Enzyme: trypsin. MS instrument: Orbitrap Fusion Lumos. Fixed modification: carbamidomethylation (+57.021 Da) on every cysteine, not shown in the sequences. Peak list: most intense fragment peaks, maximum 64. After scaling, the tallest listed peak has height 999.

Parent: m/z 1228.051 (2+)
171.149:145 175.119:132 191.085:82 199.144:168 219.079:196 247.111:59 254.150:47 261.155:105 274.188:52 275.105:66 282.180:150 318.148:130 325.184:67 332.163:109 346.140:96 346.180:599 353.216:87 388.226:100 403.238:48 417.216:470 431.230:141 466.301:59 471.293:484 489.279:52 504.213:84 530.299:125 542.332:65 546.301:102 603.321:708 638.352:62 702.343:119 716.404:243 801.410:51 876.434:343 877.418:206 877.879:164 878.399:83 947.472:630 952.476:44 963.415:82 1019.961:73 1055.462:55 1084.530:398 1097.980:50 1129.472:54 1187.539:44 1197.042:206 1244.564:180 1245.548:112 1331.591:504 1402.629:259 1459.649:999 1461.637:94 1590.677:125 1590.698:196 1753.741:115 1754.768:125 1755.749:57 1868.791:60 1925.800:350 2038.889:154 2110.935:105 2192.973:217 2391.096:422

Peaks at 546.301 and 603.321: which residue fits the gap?
The peaks are 57.020 apart, matching glycine (G) with residue mass 57.021.

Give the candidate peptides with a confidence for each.
1. VVM[+15.9949]ALGDYMGASCHACIGGTNVR 0.99

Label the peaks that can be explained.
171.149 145 a2
175.119 132 y1
191.085 82 internal M[+15.9949]A-CO
199.144 168 b2
219.079 196 internal M[+15.9949]A
247.111 59 internal VM[+15.9949]
254.150 47 ?
261.155 105 ?
274.188 52 y2
275.105 66 ?
282.180 150 b3-CH4SO
318.148 130 internal VM[+15.9949]A
325.184 67 ?
332.163 109 internal M[+15.9949]AL
346.140 96 ?
346.180 599 b3
353.216 87 b4-CH4SO
388.226 100 y3
403.238 48 ?
417.216 470 b4
431.230 141 internal VM[+15.9949]AL
466.301 59 b5-CH4SO
471.293 484 ?
489.279 52 y4
504.213 84 ?
530.299 125 b5
542.332 65 ?
546.301 102 y5
603.321 708 y6
638.352 62 b7-CH4SO
702.343 119 b7
716.404 243 y7
801.410 51 b8-CH4SO
876.434 343 y8
877.418 206 ?
877.879 164 ?
878.399 83 ?
947.472 630 y9
952.476 44 ?
963.415 82 y18++
1019.961 73 y19++
1055.462 55 y20++
1084.530 398 y10
1097.980 50 ?
1129.472 54 ?
1187.539 44 ?
1197.042 206 ?
1244.564 180 y11
1245.548 112 ?
1331.591 504 y12
1402.629 259 y13
1459.649 999 y14
1461.637 94 ?
1590.677 125 ?
1590.698 196 y15
1753.741 115 y16
1754.768 125 ?
1755.749 57 ?
1868.791 60 y17
1925.800 350 y18
2038.889 154 y19
2110.935 105 ?
2192.973 217 y21-CH4SO
2391.096 422 ?